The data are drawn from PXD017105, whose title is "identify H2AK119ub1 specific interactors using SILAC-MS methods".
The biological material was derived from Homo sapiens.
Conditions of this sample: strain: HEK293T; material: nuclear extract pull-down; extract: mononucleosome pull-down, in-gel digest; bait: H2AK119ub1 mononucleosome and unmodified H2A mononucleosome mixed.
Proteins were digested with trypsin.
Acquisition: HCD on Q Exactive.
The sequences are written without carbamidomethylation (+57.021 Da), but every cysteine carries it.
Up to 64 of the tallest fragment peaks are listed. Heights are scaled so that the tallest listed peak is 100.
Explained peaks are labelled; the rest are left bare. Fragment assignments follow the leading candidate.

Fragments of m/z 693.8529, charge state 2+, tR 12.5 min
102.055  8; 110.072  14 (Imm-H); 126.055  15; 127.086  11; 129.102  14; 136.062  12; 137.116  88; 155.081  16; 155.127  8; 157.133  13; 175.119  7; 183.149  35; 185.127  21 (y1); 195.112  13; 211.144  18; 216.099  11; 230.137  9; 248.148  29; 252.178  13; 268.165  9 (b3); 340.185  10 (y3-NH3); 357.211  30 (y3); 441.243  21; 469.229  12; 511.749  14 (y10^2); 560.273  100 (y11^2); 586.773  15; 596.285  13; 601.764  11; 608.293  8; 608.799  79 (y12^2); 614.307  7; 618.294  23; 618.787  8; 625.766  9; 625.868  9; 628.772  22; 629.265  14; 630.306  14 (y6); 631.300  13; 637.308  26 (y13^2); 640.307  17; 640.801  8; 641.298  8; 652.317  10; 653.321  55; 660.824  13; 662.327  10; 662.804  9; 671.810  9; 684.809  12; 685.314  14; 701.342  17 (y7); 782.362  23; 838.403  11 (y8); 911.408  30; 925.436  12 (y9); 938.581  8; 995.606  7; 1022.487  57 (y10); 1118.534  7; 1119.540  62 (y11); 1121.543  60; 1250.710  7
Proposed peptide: LGPPPSHASADATR[+10.0083] - confident, 99%
Modifications: a heavy SILAC label on R14 | Share of listed intensity explained: 37% | Bond coverage: 10 of 13 | Organism: Homo sapiens | Order not shown by the fragments: S9-D11, A12-T13